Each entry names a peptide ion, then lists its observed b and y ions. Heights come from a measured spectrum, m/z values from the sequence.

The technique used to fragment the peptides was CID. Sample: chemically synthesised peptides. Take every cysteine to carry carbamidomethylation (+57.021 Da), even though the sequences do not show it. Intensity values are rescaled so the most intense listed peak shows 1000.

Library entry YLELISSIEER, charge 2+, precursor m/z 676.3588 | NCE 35
> 277.155 = 124 "b2"
> 304.162 = 52 "y2"
> 317.164 = 1 "y5^2"
> 406.197 = 159 "b3"
> 417.222 = 8 "y7^2"
> 433.204 = 148 "y3"
> 473.764 = 7 "y8^2"
> 519.281 = 293 "b4"
> 538.285 = 24 "y9^2"
> 546.288 = 103 "y4"
> 594.827 = 15 "y10^2"
> 632.365 = 410 "b5"
> 633.320 = 413 "y5"
> 719.397 = 100 "b6"
> 720.352 = 1000 "y6"
> 806.429 = 34 "b7"
> 833.436 = 414 "y7"
> 919.513 = 35 "b8"
> 946.520 = 215 "y8"
> 1048.556 = 31 "b9"
> 1075.563 = 268 "y9"
> 1177.599 = 16 "b10"
> 1188.647 = 7 "y10"

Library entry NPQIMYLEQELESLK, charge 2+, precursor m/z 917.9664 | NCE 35
> 260.197 = 11 "y2"
> 340.162 = 164 "b3"
> 347.229 = 158 "y3"
> 453.246 = 251 "b4"
> 476.271 = 184 "y4"
> 488.253 = 5 "y8^2"
> 584.286 = 180 "b5"
> 589.356 = 142 "y5"
> 626.327 = 13 "y10^2"
> 691.847 = 19 "y11^2"
> 718.398 = 163 "y6"
> 747.349 = 236 "b6"
> 748.389 = 99 "y12^2"
> 812.419 = 179 "y13^2"
> 846.457 = 308 "y7"
> 860.945 = 624 "y14^2"
> 975.499 = 663 "y8"
> 989.476 = 148 "b8"
> 1088.583 = 599 "y9"
> 1117.535 = 82 "b9"
> 1246.577 = 116 "b10"
> 1251.647 = 801 "y10"
> 1359.661 = 170 "b11"
> 1382.687 = 1000 "y11"
> 1488.704 = 172 "b12"
> 1495.771 = 318 "y12"
> 1575.736 = 29 "b13"
> 1623.830 = 44 "y13"
> 1688.820 = 30 "b14"

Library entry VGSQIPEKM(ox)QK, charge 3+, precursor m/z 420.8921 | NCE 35
> 147.113 = 1 "y1"
> 157.097 = 33 "b2"
> 244.129 = 3 "b3"
> 275.655 = 5 "y4^2"
> 340.176 = 1 "y5^2"
> 372.188 = 4 "b4"
> 388.702 = 36 "y6^2"
> 445.244 = 20 "y7^2"
> 485.272 = 5 "b5"
> 493.752 = 1 "b9^2"
> 509.273 = 12 "y8^2"
> 550.302 = 8 "y4"
> 552.790 = 247 "y9^2"
> 557.782 = 5 "b10^2"
> 581.300 = 1000 "y10^2"
> 582.325 = 110 "b6"
> 679.344 = 1 "y5"
> 711.367 = 1 "b7"
> 776.397 = 16 "y6"
> 839.462 = 1 "b8"
> 889.481 = 2 "y7"
> 1017.540 = 1 "y8"

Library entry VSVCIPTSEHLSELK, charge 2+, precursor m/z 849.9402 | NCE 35
> 260.197 = 8 "y2"
> 286.176 = 3 "b3"
> 389.239 = 3 "y3"
> 428.232 = 14 "y7^2"
> 446.207 = 23 "b4"
> 476.271 = 13 "y4"
> 522.272 = 3 "y9^2"
> 559.291 = 64 "b5"
> 570.798 = 30 "y10^2"
> 589.356 = 18 "y5"
> 612.308 = 2 "b11^2"
> 627.340 = 7 "y11^2"
> 655.824 = 3 "b12^2"
> 720.345 = 7 "b13^2"
> 726.414 = 21 "y6"
> 757.391 = 147 "b7"
> 776.887 = 9 "b14^2"
> 844.423 = 1 "b8"
> 855.457 = 4 "y7"
> 942.489 = 23 "y8"
> 973.466 = 10 "b9"
> 1043.537 = 13 "y9"
> 1110.525 = 12 "b10"
> 1140.589 = 1000 "y10"
> 1223.609 = 24 "b11"
> 1253.674 = 51 "y11"
> 1310.641 = 7 "b12"
> 1413.704 = 21 "y12"
> 1439.683 = 23 "b13"
> 1512.773 = 3 "y13"
> 1552.768 = 12 "b14"

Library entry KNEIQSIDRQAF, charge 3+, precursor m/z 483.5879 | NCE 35
> 166.086 = 164 "y1"
> 237.123 = 37 "y2"
> 243.140 = 10 "b4^2"
> 243.145 = 10 "b2"
> 261.145 = 2 "y4^2"
> 307.169 = 98 "b5^2"
> 318.659 = 12 "y5^2"
> 350.685 = 58 "b6^2"
> 365.182 = 10 "y3"
> 372.188 = 14 "b3"
> 375.201 = 48 "y6^2"
> 407.227 = 116 "b7^2"
> 418.717 = 3 "y7^2"
> 464.740 = 23 "b8^2"
> 485.272 = 15 "b4"
> 521.283 = 220 "y4"
> 539.288 = 10 "y9^2"
> 542.791 = 28 "b9^2"
> 603.809 = 4 "y10^2"
> 606.820 = 151 "b10^2"
> 613.330 = 64 "b5"
> 636.310 = 491 "y5"
> 642.339 = 1000 "b11^2"
> 660.831 = 17 "y11^2"
> 700.362 = 91 "b6"
> 749.394 = 45 "y6"
> 813.446 = 7 "b7"
> 836.426 = 95 "y7"
> 928.473 = 1 "b8"
> 964.485 = 1 "y8"

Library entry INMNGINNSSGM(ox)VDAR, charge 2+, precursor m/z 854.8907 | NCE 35
> 246.156 = 95 "y2"
> 359.175 = 46 "b3"
> 361.183 = 206 "y3"
> 460.251 = 135 "y4"
> 473.218 = 78 "b4"
> 530.239 = 63 "b5"
> 533.733 = 12 "y10^2"
> 590.275 = 37 "y11^2"
> 607.287 = 69 "y5"
> 618.786 = 18 "y12^2"
> 643.323 = 165 "b6"
> 664.308 = 301 "y6"
> 675.807 = 125 "y13^2"
> 741.327 = 460 "y14^2"
> 751.340 = 365 "y7"
> 757.366 = 123 "b7"
> 798.349 = 130 "y15^2"
> 838.372 = 608 "y8"
> 871.409 = 62 "b8"
> 952.415 = 402 "y9"
> 958.441 = 59 "b9"
> 1045.473 = 40 "b10"
> 1066.458 = 1000 "y10"
> 1102.495 = 15 "b11"
> 1179.542 = 125 "y11"
> 1236.564 = 338 "y12"
> 1249.530 = 66 "b12"
> 1348.598 = 93 "b13"
> 1350.607 = 181 "y13"
> 1463.625 = 188 "b14"
> 1481.647 = 48 "y14"
> 1534.662 = 58 "b15"